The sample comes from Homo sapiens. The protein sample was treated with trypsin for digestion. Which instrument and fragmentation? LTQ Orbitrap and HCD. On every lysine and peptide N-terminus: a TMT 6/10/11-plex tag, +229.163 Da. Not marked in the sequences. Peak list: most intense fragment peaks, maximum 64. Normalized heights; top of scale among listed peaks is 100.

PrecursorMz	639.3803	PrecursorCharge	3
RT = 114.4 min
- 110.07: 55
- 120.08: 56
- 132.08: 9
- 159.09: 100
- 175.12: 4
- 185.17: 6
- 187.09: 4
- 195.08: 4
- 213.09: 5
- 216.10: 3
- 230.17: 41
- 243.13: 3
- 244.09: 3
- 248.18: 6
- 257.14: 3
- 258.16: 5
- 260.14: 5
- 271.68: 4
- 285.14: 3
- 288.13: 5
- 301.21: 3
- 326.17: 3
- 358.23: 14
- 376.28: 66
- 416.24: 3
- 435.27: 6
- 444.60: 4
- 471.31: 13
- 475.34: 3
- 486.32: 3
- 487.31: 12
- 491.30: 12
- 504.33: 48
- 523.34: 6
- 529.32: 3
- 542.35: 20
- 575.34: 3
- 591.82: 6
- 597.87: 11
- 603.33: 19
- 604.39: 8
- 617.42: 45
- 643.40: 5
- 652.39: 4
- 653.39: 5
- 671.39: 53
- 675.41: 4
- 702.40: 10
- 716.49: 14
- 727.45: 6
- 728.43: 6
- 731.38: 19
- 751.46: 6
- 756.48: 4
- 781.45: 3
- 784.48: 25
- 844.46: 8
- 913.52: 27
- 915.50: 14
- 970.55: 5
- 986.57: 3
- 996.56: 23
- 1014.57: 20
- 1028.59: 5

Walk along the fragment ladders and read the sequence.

With a charge of 3+, the precursor at m/z 639.3803 amounts to 1915.119 Da as a neutral molecule.

The y ladder begins at 19.018 (water plus a proton) and is read from the C-terminus:
y1 376.28: +357.26 = K(+229.16)
y2 504.33: +128.05 = Q
y3 617.42: +113.09 = L/I
y4 716.49: +99.07 = V
Subtract the last y ion from the whole peptide (MH+): 1199.64 = residues not identified by this step

We read the b series from the N-terminus, starting from a proton (1.007):
b1 358.23: +357.22 = Q with the terminal +229.16
b2 471.31: +113.08 = L/I
b3 542.35: +71.04 = A
b4 671.39: +129.04 = E
b5 784.48: +113.09 = L/I
b6 913.52: +129.04 = E
b7 1014.57: +101.05 = T

b 1014.57 plus y 716.49 differs from the neutral mass plus two protons by 186.07 = W

The match is QLAELETWVIQK (calculated mass 1915.118 Da). Note that the steps do not separate L from I.

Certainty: near certain, 99%
Peak assignments: 159.09 imm. W | 230.17 cleaved tag | 243.13 int(EL) | 260.14 int(TW-28) | 288.13 int(TW) | 358.23 b1 | 376.28 y1 | 471.31 b2 | 486.32 y2-18 | 487.31 y2-17 | 504.33 y2 | 542.35 b3 | 617.42 y3 | 643.40 a4 | 671.39 b4 | 716.49 y4 | 756.48 a5 | 784.48 b5 | 913.52 b6 | 986.57 a7 | 996.56 b7-18 | 1014.57 b7